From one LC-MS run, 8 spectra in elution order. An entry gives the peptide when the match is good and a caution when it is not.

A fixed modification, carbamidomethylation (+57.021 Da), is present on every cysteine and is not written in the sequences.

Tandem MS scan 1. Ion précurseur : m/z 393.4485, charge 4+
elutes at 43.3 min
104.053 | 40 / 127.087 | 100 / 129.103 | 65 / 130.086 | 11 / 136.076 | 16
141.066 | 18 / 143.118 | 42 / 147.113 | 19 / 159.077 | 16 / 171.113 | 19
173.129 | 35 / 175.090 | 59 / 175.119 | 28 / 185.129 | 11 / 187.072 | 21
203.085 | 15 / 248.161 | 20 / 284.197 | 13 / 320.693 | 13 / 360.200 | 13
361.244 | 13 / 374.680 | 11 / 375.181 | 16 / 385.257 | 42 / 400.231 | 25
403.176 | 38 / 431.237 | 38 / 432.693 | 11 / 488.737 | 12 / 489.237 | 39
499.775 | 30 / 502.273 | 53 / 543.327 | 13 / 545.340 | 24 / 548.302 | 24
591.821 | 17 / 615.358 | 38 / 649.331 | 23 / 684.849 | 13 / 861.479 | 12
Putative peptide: AMADSPHYHTVLTK 99%
Mods: none
Bonds covered: 9 of 13
Species: Mus musculus
Interpreted peaks:
104.053 | 40 immonium M / 127.087 | 100 n/a / 129.103 | 65 y1-H2O / 130.086 | 11 y1-NH3 / 136.076 | 16 immonium Y
141.066 | 18 n/a / 143.118 | 42 n/a / 147.113 | 19 y1 / 159.077 | 16 n/a / 171.113 | 19 n/a
173.129 | 35 n/a / 175.090 | 59 a2 / 175.119 | 28 n/a / 185.129 | 11 n/a / 187.072 | 21 n/a
203.085 | 15 b2 / 248.161 | 20 y2 / 284.197 | 13 n/a / 320.693 | 13 n/a / 360.200 | 13 n/a
361.244 | 13 y3 / 374.680 | 11 n/a / 375.181 | 16 n/a / 385.257 | 42 n/a / 400.231 | 25 n/a
403.176 | 38 n/a / 431.237 | 38 n/a / 432.693 | 11 n/a / 488.737 | 12 n/a / 489.237 | 39 n/a
499.775 | 30 y8++ / 502.273 | 53 n/a / 543.327 | 13 n/a / 545.340 | 24 n/a / 548.302 | 24 y9++
591.821 | 17 y10++ / 615.358 | 38 n/a / 649.331 | 23 y11++ / 684.849 | 13 y12++ / 861.479 | 12 y7
Probably mixed in: GILAAANR (2+, m/z 393.24): b2 = 171.113, y1 = 175.119, b3 = 284.197, y3 = 360.200, y4 = 431.237, y5 = 502.273, y6 = 615.358

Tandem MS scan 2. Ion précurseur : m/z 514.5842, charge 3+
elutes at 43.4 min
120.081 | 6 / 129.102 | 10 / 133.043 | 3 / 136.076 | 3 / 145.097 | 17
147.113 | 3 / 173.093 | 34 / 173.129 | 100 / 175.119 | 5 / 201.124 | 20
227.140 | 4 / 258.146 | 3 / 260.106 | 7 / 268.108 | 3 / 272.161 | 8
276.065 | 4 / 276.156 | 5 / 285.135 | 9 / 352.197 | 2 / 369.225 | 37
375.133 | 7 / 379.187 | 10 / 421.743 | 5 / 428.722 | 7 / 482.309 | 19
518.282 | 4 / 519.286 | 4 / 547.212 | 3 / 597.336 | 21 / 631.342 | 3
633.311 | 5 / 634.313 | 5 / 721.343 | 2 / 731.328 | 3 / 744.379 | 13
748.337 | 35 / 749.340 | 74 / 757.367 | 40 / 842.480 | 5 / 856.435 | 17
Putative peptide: TGEEKYIEESAASK 60%
Interpreted peaks:
120.081 | 6 n/a / 129.102 | 10 y1-H2O / 133.043 | 3 n/a / 136.076 | 3 immonium Y / 145.097 | 17 n/a
147.113 | 3 y1 / 173.093 | 34 n/a / 173.129 | 100 n/a / 175.119 | 5 n/a / 201.124 | 20 n/a
227.140 | 4 n/a / 258.146 | 3 n/a / 260.106 | 7 n/a / 268.108 | 3 n/a / 272.161 | 8 n/a
276.065 | 4 n/a / 276.156 | 5 n/a / 285.135 | 9 n/a / 352.197 | 2 n/a / 369.225 | 37 n/a
375.133 | 7 n/a / 379.187 | 10 n/a / 421.743 | 5 n/a / 428.722 | 7 n/a / 482.309 | 19 n/a
518.282 | 4 n/a / 519.286 | 4 n/a / 547.212 | 3 n/a / 597.336 | 21 n/a / 631.342 | 3 n/a
633.311 | 5 n/a / 634.313 | 5 n/a / 721.343 | 2 y7 / 731.328 | 3 n/a / 744.379 | 13 n/a
748.337 | 35 n/a / 749.340 | 74 n/a / 757.367 | 40 n/a / 842.480 | 5 n/a / 856.435 | 17 n/a
Probably mixed in: TAVCDIPPR (2+, m/z 514.76): b2 = 173.093, y1 = 175.119, b3 = 272.161, y3 = 369.225, y4 = 482.309, y5 = 597.336, y6 = 757.367, y7 = 856.435

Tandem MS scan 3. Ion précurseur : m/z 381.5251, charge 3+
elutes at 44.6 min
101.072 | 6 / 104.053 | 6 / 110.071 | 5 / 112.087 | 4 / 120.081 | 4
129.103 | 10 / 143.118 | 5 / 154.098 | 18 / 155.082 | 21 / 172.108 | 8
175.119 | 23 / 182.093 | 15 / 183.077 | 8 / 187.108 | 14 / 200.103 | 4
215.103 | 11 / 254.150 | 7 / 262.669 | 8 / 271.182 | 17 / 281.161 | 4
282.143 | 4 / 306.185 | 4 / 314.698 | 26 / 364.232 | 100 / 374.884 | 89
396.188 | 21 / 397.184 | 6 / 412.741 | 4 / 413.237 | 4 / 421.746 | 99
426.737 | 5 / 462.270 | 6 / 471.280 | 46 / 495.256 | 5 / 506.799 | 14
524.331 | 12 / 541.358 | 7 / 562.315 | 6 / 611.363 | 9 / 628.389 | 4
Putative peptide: MFKEEVMTK 60%
Interpreted peaks:
101.072 | 6 n/a / 104.053 | 6 immonium M / 110.071 | 5 n/a / 112.087 | 4 n/a / 120.081 | 4 immonium F
129.103 | 10 y1-H2O / 143.118 | 5 n/a / 154.098 | 18 n/a / 155.082 | 21 n/a / 172.108 | 8 n/a
175.119 | 23 n/a / 182.093 | 15 n/a / 183.077 | 8 n/a / 187.108 | 14 n/a / 200.103 | 4 n/a
215.103 | 11 n/a / 254.150 | 7 n/a / 262.669 | 8 n/a / 271.182 | 17 n/a / 281.161 | 4 n/a
282.143 | 4 n/a / 306.185 | 4 n/a / 314.698 | 26 n/a / 364.232 | 100 n/a / 374.884 | 89 n/a
396.188 | 21 n/a / 397.184 | 6 n/a / 412.741 | 4 n/a / 413.237 | 4 n/a / 421.746 | 99 n/a
426.737 | 5 n/a / 462.270 | 6 n/a / 471.280 | 46 n/a / 495.256 | 5 n/a / 506.799 | 14 n/a
524.331 | 12 n/a / 541.358 | 7 n/a / 562.315 | 6 n/a / 611.363 | 9 n/a / 628.389 | 4 n/a

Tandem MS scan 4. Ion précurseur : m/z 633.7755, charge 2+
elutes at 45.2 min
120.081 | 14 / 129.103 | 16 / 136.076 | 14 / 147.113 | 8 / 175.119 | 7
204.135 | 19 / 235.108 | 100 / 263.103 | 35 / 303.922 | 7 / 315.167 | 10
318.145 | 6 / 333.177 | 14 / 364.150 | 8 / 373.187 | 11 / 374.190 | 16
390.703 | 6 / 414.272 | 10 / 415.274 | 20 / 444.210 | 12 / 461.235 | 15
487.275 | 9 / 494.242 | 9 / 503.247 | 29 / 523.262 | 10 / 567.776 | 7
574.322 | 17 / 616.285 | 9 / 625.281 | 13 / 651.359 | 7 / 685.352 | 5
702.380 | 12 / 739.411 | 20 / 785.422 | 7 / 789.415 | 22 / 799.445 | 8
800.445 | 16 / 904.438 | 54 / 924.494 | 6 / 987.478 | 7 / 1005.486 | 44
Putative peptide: [-17.0265]-QMEDEKNSFR 90%
Mods: cyclisation to pyroglutamate on the N-terminus
Bonds covered: 4 of 9
Species: Mus musculus
Interpreted peaks:
120.081 | 14 immonium F / 129.103 | 16 n/a / 136.076 | 14 n/a / 147.113 | 8 n/a / 175.119 | 7 y1
204.135 | 19 n/a / 235.108 | 100 n/a / 263.103 | 35 n/a / 303.922 | 7 n/a / 315.167 | 10 n/a
318.145 | 6 n/a / 333.177 | 14 n/a / 364.150 | 8 n/a / 373.187 | 11 n/a / 374.190 | 16 n/a
390.703 | 6 y6++ / 414.272 | 10 n/a / 415.274 | 20 n/a / 444.210 | 12 n/a / 461.235 | 15 n/a
487.275 | 9 n/a / 494.242 | 9 n/a / 503.247 | 29 n/a / 523.262 | 10 y4 / 567.776 | 7 n/a
574.322 | 17 n/a / 616.285 | 9 n/a / 625.281 | 13 n/a / 651.359 | 7 y5 / 685.352 | 5 n/a
702.380 | 12 n/a / 739.411 | 20 n/a / 785.422 | 7 n/a / 789.415 | 22 n/a / 799.445 | 8 n/a
800.445 | 16 n/a / 904.438 | 54 n/a / 924.494 | 6 n/a / 987.478 | 7 n/a / 1005.486 | 44 n/a
Probably mixed in: DFTDSQLQEGK (2+, m/z 634.29): y1 = 147.113, y2 = 204.135, b2 = 263.103, y3 = 333.177, b3 = 364.150, y4 = 461.235, y5 = 574.322, y6 = 702.380, y7 = 789.415, y8 = 904.438, y9 = 1005.486

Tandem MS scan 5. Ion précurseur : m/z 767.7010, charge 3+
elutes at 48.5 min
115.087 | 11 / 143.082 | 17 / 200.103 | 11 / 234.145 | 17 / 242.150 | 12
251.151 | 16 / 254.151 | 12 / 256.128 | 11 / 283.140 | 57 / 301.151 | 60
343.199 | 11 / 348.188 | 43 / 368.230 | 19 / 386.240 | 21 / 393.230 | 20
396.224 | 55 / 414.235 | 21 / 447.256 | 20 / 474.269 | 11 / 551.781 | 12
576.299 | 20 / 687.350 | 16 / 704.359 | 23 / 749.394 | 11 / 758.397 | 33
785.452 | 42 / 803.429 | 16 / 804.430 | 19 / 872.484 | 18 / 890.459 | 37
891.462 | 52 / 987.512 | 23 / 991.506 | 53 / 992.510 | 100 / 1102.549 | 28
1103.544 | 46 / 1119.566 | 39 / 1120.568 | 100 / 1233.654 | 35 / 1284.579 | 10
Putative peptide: VPKDEQGSAADSEDSPTIEAVR 60%
Interpreted peaks:
115.087 | 11 n/a / 143.082 | 17 n/a / 200.103 | 11 n/a / 234.145 | 17 n/a / 242.150 | 12 n/a
251.151 | 16 n/a / 254.151 | 12 n/a / 256.128 | 11 n/a / 283.140 | 57 n/a / 301.151 | 60 n/a
343.199 | 11 n/a / 348.188 | 43 n/a / 368.230 | 19 n/a / 386.240 | 21 n/a / 393.230 | 20 y7++
396.224 | 55 n/a / 414.235 | 21 n/a / 447.256 | 20 n/a / 474.269 | 11 y4 / 551.781 | 12 n/a
576.299 | 20 n/a / 687.350 | 16 n/a / 704.359 | 23 n/a / 749.394 | 11 n/a / 758.397 | 33 n/a
785.452 | 42 y7 / 803.429 | 16 n/a / 804.430 | 19 n/a / 872.484 | 18 y8 / 890.459 | 37 n/a
891.462 | 52 n/a / 987.512 | 23 y9 / 991.506 | 53 n/a / 992.510 | 100 n/a / 1102.549 | 28 n/a
1103.544 | 46 n/a / 1119.566 | 39 n/a / 1120.568 | 100 n/a / 1233.654 | 35 n/a / 1284.579 | 10 n/a

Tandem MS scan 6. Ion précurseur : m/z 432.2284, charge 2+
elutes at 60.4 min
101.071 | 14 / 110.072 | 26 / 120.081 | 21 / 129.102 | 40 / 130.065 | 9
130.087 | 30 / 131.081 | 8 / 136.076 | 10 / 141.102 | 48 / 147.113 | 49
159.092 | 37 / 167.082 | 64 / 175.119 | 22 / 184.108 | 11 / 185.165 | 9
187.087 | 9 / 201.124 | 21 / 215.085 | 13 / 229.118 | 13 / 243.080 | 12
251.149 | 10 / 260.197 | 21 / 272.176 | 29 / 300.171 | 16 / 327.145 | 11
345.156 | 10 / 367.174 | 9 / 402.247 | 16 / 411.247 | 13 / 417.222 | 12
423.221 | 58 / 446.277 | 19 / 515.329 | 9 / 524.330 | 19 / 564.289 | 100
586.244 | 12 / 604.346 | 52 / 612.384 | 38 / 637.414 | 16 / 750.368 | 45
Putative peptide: QMGTWLK 99%
Mods: none
Bonds covered: 4 of 6
Species: Mus musculus
Interpreted peaks:
101.071 | 14 a1 / 110.072 | 26 n/a / 120.081 | 21 n/a / 129.102 | 40 y1-H2O / 130.065 | 9 n/a
130.087 | 30 y1-NH3 / 131.081 | 8 n/a / 136.076 | 10 n/a / 141.102 | 48 n/a / 147.113 | 49 y1
159.092 | 37 immonium W / 167.082 | 64 n/a / 175.119 | 22 n/a / 184.108 | 11 n/a / 185.165 | 9 n/a
187.087 | 9 n/a / 201.124 | 21 n/a / 215.085 | 13 n/a / 229.118 | 13 n/a / 243.080 | 12 b2-NH3
251.149 | 10 n/a / 260.197 | 21 y2 / 272.176 | 29 n/a / 300.171 | 16 n/a / 327.145 | 11 int(GTW-H2O)
345.156 | 10 int(GTW) / 367.174 | 9 n/a / 402.247 | 16 n/a / 411.247 | 13 n/a / 417.222 | 12 n/a
423.221 | 58 precursor-H2O++ / 446.277 | 19 y3 / 515.329 | 9 n/a / 524.330 | 19 n/a / 564.289 | 100 n/a
586.244 | 12 b5-H2O / 604.346 | 52 y5 / 612.384 | 38 n/a / 637.414 | 16 n/a / 750.368 | 45 n/a

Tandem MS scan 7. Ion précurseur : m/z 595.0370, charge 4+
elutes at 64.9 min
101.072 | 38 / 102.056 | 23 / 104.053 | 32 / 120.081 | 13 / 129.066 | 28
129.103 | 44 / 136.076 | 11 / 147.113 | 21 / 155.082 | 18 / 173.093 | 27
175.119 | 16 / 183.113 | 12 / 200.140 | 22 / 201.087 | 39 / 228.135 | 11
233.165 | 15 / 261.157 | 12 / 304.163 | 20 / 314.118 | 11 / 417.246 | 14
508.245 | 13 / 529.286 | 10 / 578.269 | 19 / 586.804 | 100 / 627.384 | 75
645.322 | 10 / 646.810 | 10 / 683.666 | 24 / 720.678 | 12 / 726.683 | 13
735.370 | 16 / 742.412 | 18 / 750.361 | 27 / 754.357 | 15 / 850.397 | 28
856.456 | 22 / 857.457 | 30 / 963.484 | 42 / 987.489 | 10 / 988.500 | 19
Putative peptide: GAAEDGDKLDIGNTEMKLEENK 90%
Mods: none
Bonds covered: 7 of 21
Species: Mus musculus
Interpreted peaks:
101.072 | 38 a2 / 102.056 | 23 immonium E / 104.053 | 32 immonium M / 120.081 | 13 n/a / 129.066 | 28 b2
129.103 | 44 y1-H2O / 136.076 | 11 n/a / 147.113 | 21 y1 / 155.082 | 18 n/a / 173.093 | 27 n/a
175.119 | 16 n/a / 183.113 | 12 n/a / 200.140 | 22 n/a / 201.087 | 39 n/a / 228.135 | 11 n/a
233.165 | 15 n/a / 261.157 | 12 y2 / 304.163 | 20 n/a / 314.118 | 11 n/a / 417.246 | 14 n/a
508.245 | 13 n/a / 529.286 | 10 n/a / 578.269 | 19 n/a / 586.804 | 100 n/a / 627.384 | 75 n/a
645.322 | 10 y17+++ / 646.810 | 10 y11++ / 683.666 | 24 y18+++ / 720.678 | 12 n/a / 726.683 | 13 y19+++
735.370 | 16 n/a / 742.412 | 18 y6-H2O / 750.361 | 27 y20+++ / 754.357 | 15 n/a / 850.397 | 28 n/a
856.456 | 22 n/a / 857.457 | 30 n/a / 963.484 | 42 n/a / 987.489 | 10 n/a / 988.500 | 19 n/a
Probably mixed in: EAMNDPLLER (2+, m/z 594.29): y1 = 175.119, b2 = 201.087, y2 = 304.163, y3 = 417.246, y5 = 627.384, y7 = 856.456, y8 = 987.489

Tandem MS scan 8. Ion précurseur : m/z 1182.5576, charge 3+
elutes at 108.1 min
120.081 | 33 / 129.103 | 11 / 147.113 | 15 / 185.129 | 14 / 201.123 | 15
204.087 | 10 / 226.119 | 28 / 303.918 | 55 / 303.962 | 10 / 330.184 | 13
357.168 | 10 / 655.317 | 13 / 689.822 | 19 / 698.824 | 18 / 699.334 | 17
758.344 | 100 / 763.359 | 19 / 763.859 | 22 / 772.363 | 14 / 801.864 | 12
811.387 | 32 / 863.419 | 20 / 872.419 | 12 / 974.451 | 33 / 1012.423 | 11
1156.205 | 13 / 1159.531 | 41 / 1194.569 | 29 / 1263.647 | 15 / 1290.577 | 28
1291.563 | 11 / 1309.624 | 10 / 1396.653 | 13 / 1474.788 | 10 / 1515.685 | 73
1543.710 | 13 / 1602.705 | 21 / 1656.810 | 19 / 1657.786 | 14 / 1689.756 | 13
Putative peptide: ALLSVMDNHNVDSFISLSSPQMGQYGDTDYLK 90%
Mods: none
Bonds covered: 14 of 31
Species: Mus musculus
Interpreted peaks:
120.081 | 33 immonium F / 129.103 | 11 y1-H2O / 147.113 | 15 y1 / 185.129 | 14 b2 / 201.123 | 15 int(LS)
204.087 | 10 n/a / 226.119 | 28 int(PQ) / 303.918 | 55 n/a / 303.962 | 10 n/a / 330.184 | 13 n/a
357.168 | 10 n/a / 655.317 | 13 b12++ / 689.822 | 19 b13-H2O++ / 698.824 | 18 b13++ / 699.334 | 17 n/a
758.344 | 100 y13++ / 763.359 | 19 b14-H2O++ / 763.859 | 22 b14-NH3++ / 772.363 | 14 b14++ / 801.864 | 12 y14++
811.387 | 32 y7 / 863.419 | 20 b16-H2O++ / 872.419 | 12 b16++ / 974.451 | 33 y8 / 1012.423 | 11 n/a
1156.205 | 13 n/a / 1159.531 | 41 y10 / 1194.569 | 29 n/a / 1263.647 | 15 n/a / 1290.577 | 28 y11
1291.563 | 11 n/a / 1309.624 | 10 b12 / 1396.653 | 13 b13 / 1474.788 | 10 n/a / 1515.685 | 73 y13
1543.710 | 13 b14 / 1602.705 | 21 y14 / 1656.810 | 19 b15 / 1657.786 | 14 n/a / 1689.756 | 13 y15

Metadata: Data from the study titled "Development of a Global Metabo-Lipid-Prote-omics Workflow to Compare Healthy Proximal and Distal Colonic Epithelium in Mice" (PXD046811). The sample derives from Mus musculus. Recorded for this sample: genotype: wild type; health: healthy. The digestion used trypsin. Which instrument and fragmentation? Q Exactive HF-X and HCD.